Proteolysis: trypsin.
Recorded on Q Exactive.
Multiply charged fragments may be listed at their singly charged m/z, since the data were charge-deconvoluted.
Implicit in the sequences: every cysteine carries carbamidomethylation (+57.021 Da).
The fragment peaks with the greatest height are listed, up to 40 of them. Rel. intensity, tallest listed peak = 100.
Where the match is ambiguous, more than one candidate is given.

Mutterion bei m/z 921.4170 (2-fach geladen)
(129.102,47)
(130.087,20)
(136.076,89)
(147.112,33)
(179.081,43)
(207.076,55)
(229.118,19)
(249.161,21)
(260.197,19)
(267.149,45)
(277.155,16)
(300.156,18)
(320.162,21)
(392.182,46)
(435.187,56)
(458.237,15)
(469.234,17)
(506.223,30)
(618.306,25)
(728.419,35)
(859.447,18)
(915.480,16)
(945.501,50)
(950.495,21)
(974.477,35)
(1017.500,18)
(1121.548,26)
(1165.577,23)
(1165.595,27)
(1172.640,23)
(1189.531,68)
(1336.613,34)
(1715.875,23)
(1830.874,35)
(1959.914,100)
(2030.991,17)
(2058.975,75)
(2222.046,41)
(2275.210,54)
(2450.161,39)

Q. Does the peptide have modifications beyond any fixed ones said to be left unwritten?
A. Yes, report carbamylation on the N-terminus.

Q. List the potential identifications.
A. (carb)-YLDAFGDCEPEELIK
P(correct): 0.85
Could also be: anything else, 0.15

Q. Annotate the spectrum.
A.
| m/z | ion |
|---|---|
| 147.112 | y1 |
| 260.197 | y2 |
| 728.419 | y6 |
| 1017.500 | y8 |
| 1189.531 | y10 |
| 1336.613 | y11 |
| 207.076 | b1 |
| 320.162 | b2 |
| 435.187 | b3 |
| 506.223 | b4 |
| 129.102 | y1-H2O |
| 130.087 | y1-NH3 |
| 179.081 | a1 |
| 300.156 | internal LDA |
| 136.076 | Y immonium |

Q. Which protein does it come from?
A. Proteasome subunit alpha type (NEMVEDRAFT_v1g10968, A7SI51), residues 174 to 188.

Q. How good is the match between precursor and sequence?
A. Calculated m/z: 921.4167; error: +0.3 ppm.

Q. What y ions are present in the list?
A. y1, y2, y6, y8, y10 and y11.